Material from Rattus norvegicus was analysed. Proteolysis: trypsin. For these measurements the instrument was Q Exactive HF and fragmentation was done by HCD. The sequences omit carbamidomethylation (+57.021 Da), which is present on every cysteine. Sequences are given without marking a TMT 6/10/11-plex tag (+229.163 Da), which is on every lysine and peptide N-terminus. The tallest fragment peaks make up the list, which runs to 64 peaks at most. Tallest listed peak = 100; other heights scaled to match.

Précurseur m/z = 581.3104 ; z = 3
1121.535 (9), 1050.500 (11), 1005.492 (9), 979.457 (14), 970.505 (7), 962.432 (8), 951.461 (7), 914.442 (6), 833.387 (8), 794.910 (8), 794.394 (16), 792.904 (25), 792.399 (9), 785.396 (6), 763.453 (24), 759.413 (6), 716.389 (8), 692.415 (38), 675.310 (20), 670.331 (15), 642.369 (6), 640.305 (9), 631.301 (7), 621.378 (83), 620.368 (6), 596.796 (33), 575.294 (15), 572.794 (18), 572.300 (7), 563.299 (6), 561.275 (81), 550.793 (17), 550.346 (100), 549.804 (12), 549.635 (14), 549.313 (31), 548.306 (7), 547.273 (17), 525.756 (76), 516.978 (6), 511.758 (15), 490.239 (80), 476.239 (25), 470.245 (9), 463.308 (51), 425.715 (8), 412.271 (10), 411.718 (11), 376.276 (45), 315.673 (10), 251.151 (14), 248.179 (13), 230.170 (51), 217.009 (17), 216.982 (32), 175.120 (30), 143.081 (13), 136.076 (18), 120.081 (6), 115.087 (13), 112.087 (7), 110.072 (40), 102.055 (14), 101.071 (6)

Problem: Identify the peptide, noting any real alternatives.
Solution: RDEGYEAAASSK
Confidence: 99%

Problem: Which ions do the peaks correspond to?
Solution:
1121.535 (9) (b8), 1050.500 (11) (b7), 1005.492 (9) (?), 979.457 (14) (b6), 970.505 (7) (?), 962.432 (8) (b6-NH3), 951.461 (7) (?), 914.442 (6) (?), 833.387 (8) (b5-NH3), 794.910 (8) (?), 794.394 (16) (?), 792.904 (25) (?), 792.399 (9) (?), 785.396 (6) (?), 763.453 (24) (y6), 759.413 (6) (?), 716.389 (8) (?), 692.415 (38) (y5), 675.310 (20) (b11-NH3++), 670.331 (15) (b4-NH3), 642.369 (6) (?), 640.305 (9) (b10++), 631.301 (7) (b10-H2O++), 621.378 (83) (y4), 620.368 (6) (?), 596.796 (33) (b9++), 575.294 (15) (parent-H2O+++), 572.794 (18) (?), 572.300 (7) (?), 563.299 (6) (?), 561.275 (81) (b8++), 550.793 (17) (?), 550.346 (100) (y3), 549.804 (12) (?), 549.635 (14) (?), 549.313 (31) (?), 548.306 (7) (?), 547.273 (17) (?), 525.756 (76) (b7++), 516.978 (6) (?), 511.758 (15) (?), 490.239 (80) (b6++), 476.239 (25) (?), 470.245 (9) (?), 463.308 (51) (y2), 425.715 (8) (b5++), 412.271 (10) (?), 411.718 (11) (?), 376.276 (45) (y1), 315.673 (10) (b3++), 251.151 (14) (b2++), 248.179 (13) (?), 230.170 (51) (cleaved tag), 217.009 (17) (?), 216.982 (32) (?), 175.120 (30) (?), 143.081 (13) (internal AA), 136.076 (18) (immonium Y), 120.081 (6) (?), 115.087 (13) (internal AA-CO), 112.087 (7) (immonium R-NH3), 110.072 (40) (?), 102.055 (14) (immonium E), 101.071 (6) (?)

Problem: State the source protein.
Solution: U4/U6.U5 tri-snRNP-associated protein 1 (Sart1, Q5XIW8), residues 98 to 109.

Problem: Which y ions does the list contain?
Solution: y1, y2, y3, y4, y5 and y6.

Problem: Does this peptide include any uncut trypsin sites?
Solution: 1, C-terminal to R1.

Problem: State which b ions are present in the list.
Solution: b2, b3, b5, b6, b7, b8, b9 and b10.